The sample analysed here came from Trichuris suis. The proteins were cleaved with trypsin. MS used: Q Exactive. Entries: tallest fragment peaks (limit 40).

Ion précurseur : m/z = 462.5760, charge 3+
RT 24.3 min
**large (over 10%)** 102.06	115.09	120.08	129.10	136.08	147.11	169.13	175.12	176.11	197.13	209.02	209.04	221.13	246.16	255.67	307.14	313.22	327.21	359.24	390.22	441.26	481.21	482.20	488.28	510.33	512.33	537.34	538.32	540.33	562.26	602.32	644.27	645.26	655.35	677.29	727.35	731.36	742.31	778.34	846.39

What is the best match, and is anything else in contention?
* RGLNVDENEIAR - very strong, 99%

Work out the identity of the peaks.
102.06 imm E | 175.12 y1 | 221.13 b4^2 | 246.16 y2 | 327.21 b3 | 359.24 y3 | 441.26 b4 | 488.28 y4 | 512.33 a5 | 540.33 b5 | 602.32 y5 | 655.35 b6 | 731.36 y6 | 846.39 y7